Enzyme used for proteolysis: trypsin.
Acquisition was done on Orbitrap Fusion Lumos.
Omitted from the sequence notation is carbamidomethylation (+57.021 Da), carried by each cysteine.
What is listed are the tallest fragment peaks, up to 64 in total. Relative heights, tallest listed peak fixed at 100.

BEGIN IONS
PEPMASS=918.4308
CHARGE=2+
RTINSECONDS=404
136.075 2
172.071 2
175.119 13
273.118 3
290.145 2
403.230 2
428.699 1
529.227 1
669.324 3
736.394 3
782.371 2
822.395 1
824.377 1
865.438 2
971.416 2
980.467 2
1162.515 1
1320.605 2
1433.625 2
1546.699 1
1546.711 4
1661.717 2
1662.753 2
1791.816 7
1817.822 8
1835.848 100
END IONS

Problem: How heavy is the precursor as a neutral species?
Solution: 1834.847 Da, from (m/z − 1.00728) × 2.

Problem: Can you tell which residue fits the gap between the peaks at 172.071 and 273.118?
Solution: The two peaks differ by 101.047; this matches threonine (T), residue mass 101.048.

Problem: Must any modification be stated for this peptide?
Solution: No reportable modification.

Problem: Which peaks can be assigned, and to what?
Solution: [(175.12, "y1"), (290.15, "y2"), (403.23, "y3"), (736.39, "y6"), (865.44, "y7"), (980.47, "y8"), (669.32, "y11 2+"), (782.37, "y13 2+"), (172.07, "b2"), (273.12, "b3"), (428.70, "b8 2+"), (971.42, "b9"), (1433.63, "b13"), (1546.71, "b14"), (1320.61, "y11-NH3"), (824.38, "y14-NH3 2+"), (1835.85, "precursor")]

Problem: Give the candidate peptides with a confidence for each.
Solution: {"GNTPESNRDESFVIDR": "99%"}

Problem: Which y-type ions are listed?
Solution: y1, y2, y3, y6, y7, y8, y11 and y13.